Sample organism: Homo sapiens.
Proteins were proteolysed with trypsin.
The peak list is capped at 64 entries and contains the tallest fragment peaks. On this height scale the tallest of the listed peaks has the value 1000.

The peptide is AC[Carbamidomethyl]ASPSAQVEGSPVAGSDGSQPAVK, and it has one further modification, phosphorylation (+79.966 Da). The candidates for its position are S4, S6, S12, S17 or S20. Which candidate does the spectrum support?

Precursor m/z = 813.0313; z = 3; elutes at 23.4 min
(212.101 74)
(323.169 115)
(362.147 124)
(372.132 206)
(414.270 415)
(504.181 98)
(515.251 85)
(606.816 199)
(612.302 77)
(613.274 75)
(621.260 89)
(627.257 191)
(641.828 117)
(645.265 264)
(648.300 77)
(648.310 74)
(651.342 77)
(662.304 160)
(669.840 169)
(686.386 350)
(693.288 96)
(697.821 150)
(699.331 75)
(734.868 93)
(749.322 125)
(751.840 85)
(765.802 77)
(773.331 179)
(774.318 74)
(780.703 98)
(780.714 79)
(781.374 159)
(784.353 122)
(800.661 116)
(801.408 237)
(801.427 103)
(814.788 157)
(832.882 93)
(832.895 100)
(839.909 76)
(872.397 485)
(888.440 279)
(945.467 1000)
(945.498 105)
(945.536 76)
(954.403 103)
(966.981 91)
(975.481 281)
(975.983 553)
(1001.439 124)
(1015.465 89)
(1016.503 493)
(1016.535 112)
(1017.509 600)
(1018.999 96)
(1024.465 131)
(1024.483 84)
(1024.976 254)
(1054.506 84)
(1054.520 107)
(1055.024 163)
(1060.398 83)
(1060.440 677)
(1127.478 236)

The signal assigned to y(9) at 888.440, y(10) at 945.467 and y(11) at 1016.503 is compatible with S12 and not with S17. b(7) at 645.265, b(8) at 773.331 and b(9) at 872.397 can be matched with the modification on S12, but not with it on S6. There is a fit between b(7) at 645.265, b(8) at 773.331 and b(9) at 872.397 and S12, and none between b(7) at 645.265, b(8) at 773.331 and b(9) at 872.397 and S4. Modification site S12, peptide AC[Carbamidomethyl]ASPSAQVEGS[Phospho]PVAGSDGSQPAVK.

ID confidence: 0.99
Interpreted peaks: 372.132 is b(4)-18 | 414.270 is y(4) | 606.816 is y(13)^2+ | 612.302 is internal PSAQVE | 627.257 is b(7)-18 | 645.265 is b(7) | 669.840 is y(15)-98^2+ | 686.386 is y(7) | 773.331 is b(8) | 801.408 is y(8) | 832.882 is y(17)^2+ | 872.397 is b(9) | 888.440 is y(9) | 945.467 is y(10) | 975.481 is y(21)-98^2+ | 975.983 is y(21)-98^2+ 13C | 1001.439 is b(10) | 1015.465 is y(21)-18^2+ | 1016.503 is y(11) | 1017.509 is y(11) 13C | 1018.999 is y(22)-98^2+ | 1024.465 is y(21)^2+ | 1054.520 is y(23)-98^2+ | 1055.024 is y(23)-98^2+ 13C | 1127.478 is b(12)-98